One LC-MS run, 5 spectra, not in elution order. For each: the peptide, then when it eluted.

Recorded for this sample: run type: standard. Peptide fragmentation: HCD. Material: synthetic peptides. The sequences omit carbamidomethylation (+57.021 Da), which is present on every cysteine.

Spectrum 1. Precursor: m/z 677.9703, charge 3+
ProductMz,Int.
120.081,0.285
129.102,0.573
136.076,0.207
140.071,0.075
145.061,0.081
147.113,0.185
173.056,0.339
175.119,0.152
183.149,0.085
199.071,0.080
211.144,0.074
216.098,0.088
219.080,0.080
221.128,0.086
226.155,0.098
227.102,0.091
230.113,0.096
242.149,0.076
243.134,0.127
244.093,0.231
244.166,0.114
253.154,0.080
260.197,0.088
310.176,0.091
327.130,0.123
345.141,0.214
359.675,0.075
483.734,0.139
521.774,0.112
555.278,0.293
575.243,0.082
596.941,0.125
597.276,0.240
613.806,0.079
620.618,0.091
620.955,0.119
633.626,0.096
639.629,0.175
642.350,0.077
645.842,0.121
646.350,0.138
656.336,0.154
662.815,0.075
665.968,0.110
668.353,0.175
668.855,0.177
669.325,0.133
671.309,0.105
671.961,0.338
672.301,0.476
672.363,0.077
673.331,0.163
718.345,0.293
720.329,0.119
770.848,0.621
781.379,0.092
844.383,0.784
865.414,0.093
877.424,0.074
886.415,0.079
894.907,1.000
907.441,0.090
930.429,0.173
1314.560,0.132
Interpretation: DGATFTDRSDTFYGHWR (0.99)
Peak annotations:
y1+ +R	175.119
y4+ +GHW	555.278
y5+ +Y	718.345
y5++	359.675
y6+ +F	865.414
y7++ +T	483.734
y10++ +RSD	662.815
y11++ +D	720.329
y12++ +T	770.848
y13++ +F	844.383
y14++ +T	894.907
y14+++	596.941
y15++ +A	930.429
y15+++	620.618
y16+++ +G	639.629
b2+ +DG	173.056
b3+ +A	244.093
b4+ +T	345.141
b12+	1314.560
b4-H2O+	327.130
b6-H2O+	575.243
a2+	145.061
a3+	216.098
p-H2O+++	671.961
p-NH3+++	672.301
int(GAT)	230.113
imm(F)	120.081
imm(Y)	136.076
y14+++ isotope	597.276
y15+++ isotope	620.955
RT (min): 34.4

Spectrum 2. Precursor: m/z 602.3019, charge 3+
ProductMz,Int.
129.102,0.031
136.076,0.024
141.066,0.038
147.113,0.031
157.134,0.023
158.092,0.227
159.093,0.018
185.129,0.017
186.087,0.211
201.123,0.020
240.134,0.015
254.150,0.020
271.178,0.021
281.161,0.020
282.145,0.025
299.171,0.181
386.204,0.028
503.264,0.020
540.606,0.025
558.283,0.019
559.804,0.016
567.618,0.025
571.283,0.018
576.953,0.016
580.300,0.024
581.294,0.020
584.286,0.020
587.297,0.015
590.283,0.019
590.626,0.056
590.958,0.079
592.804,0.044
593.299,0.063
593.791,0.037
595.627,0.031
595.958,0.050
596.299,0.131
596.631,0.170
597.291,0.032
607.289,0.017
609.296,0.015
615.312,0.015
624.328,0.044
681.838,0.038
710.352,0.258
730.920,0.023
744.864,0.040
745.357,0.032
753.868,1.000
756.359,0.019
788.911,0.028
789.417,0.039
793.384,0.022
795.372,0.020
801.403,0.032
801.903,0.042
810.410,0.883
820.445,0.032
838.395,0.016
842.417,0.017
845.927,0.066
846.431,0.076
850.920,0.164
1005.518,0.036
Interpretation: NALSGDELGQSTEEKVK (0.99)
Peak annotations:
y1+ +K	147.113
y7+	820.445
y9+ +GQ	1005.518
y9++	503.264
y10++ +L	559.804
y11++ +E	624.328
y12++ +D	681.838
y13++ +G	710.352
y14++ +S	753.868
y15++ +L	810.410
y15+++	540.606
y16++ +A	845.927
b2+ +NA	186.087
b3+ +L	299.171
b4+ +S	386.204
y1-H2O+	129.102
y14-H2O++	744.864
y14-NH3++	745.357
y15-H2O++	801.403
y15-NH3++	801.903
b3-H2O+	281.161
b3-NH3+	282.145
a2+	158.092
a3+	271.178
p-H2O+++	596.299
p-NH3+++	596.631
int(AL-CO)	157.134
int(AL)	185.129
int(LS)	201.123
y16++ isotope	846.431
RT (min): 26.0

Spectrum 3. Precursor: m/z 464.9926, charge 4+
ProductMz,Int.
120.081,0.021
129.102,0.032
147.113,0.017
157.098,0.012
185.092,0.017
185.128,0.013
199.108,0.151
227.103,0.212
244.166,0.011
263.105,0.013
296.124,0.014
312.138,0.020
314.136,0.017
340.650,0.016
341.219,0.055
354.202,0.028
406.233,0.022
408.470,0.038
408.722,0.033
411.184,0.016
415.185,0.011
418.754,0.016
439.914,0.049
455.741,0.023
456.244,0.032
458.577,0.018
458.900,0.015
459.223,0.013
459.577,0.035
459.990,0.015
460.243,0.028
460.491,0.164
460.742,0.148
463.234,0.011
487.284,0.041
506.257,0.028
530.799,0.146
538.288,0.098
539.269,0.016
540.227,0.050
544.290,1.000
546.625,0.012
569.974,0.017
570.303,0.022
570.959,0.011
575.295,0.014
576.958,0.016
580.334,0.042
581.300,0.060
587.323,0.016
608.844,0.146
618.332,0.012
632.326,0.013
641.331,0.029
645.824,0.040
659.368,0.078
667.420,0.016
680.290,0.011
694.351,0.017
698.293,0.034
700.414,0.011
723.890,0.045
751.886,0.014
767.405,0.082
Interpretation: PEPSETGVSHLRPEPPK (0.99)
Peak annotations:
y1+ +K	147.113
y2+ +P	244.166
y3+ +P	341.219
y7++	418.754
y8++ +H	487.284
y9++ +S	530.799
y9+++	354.202
y10++ +V	580.334
y11++ +G	608.844
y11+++	406.233
y12++ +T	659.368
y12+++	439.914
y13++ +E	723.890
y14++ +S	767.405
y15+++ +P	544.290
y15++++	408.470
b2+ +PE	227.103
b4+ +PS	411.184
b5+ +E	540.227
b7+ +TG	698.293
b12++	645.824
b13++ +P	694.351
b13+++	463.234
b14+++ +E	506.257
b16+++ +PP	570.959
y1-H2O+	129.102
b7-H2O+	680.290
a2+	199.108
p-H2O++++	460.491
p-NH3++++	460.742
int(GV)	157.098
int(PS)	185.092
int(EPS-H2O)	296.124
int(EPS)	314.136
int(PSET)	415.185
y15++++ isotope	408.722
RT (min): 23.0

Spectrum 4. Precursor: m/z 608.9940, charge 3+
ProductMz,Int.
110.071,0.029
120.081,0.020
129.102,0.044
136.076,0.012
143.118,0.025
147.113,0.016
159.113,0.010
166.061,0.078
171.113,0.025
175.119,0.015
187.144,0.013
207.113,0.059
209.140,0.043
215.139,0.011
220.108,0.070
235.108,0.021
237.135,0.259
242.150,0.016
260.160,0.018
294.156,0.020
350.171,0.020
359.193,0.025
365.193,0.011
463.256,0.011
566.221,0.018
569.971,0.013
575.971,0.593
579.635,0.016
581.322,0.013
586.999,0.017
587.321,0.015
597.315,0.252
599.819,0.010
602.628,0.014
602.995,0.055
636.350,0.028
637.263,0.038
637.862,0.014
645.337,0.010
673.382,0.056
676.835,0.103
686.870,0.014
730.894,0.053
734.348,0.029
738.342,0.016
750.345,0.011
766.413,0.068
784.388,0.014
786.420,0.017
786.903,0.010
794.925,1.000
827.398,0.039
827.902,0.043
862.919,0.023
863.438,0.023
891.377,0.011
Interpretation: VHGADALSLQTNSLRSR (0.99)
Peak annotations:
y1+ +R	175.119
y10++	581.322
y11++ +L	637.862
y12++ +A	673.382
y13++ +D	730.894
y14++ +A	766.413
y15++ +G	794.925
y16+++ +H	575.971
b2+ +VH	237.135
b3+ +G	294.156
b4+ +A	365.193
a2+	209.140
p-H2O+++	602.995
int(LQ)	242.150
imm(H)	110.071
RT (min): 27.9

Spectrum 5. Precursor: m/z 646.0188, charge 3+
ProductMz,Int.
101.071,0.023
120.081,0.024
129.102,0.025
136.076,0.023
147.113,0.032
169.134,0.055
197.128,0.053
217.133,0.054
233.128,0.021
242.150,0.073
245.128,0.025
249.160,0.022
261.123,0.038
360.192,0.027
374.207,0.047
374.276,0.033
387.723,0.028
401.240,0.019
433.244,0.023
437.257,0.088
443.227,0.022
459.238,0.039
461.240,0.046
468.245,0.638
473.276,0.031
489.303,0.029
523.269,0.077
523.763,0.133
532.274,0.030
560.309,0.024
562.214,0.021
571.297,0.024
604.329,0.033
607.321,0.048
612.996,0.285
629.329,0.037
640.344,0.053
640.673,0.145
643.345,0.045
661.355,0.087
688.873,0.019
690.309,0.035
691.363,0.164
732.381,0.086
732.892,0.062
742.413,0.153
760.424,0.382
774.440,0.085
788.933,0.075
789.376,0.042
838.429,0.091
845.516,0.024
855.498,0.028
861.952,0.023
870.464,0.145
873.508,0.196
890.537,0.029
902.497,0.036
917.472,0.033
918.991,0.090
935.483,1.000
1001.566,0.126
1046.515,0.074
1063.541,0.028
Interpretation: VPYLSSLLQPFSDDKVK (0.99)
Peak annotations:
y1+ +K	147.113
y3+ +KV	374.276
y4+ +D	489.303
y5+ +D	604.329
y6+ +S	691.363
y7+ +F	838.429
y8+ +P	935.483
y8++	468.245
y9+ +Q	1063.541
y9++	532.274
y12++ +SLL	688.873
y14++ +LS	788.933
y15++ +Y	870.464
y16++ +P	918.991
y16+++	612.996
b2+ +VP	197.128
b3+ +Y	360.192
b4+ +L	473.276
b5+ +S	560.309
b7+ +SL	760.424
b8+ +L	873.508
b9+ +Q	1001.566
y1-H2O+	129.102
y8-H2O+	917.472
y8-H2O++	459.238
y9-NH3+	1046.515
y9-H2O++	523.269
y9-NH3++	523.763
y15-NH3++	861.952
b6-H2O+	629.329
b7-H2O+	742.413
b8-H2O+	855.498
a2+	169.134
a8+	845.516
p-NH3+++	640.344
int(PF-CO)	217.133
int(PY-CO)	233.128
int(LQ)	242.150
int(PF)	245.128
int(PY)	261.123
int(PYL)	374.207
int(LSSL)	401.240
int(PYLS)	461.240
int(PFSDD)	562.214
int(PYLSSL)	661.355
int(PFSDDK)	690.309
imm(Q)	101.071
imm(F)	120.081
imm(Y)	136.076
RT (min): 52.2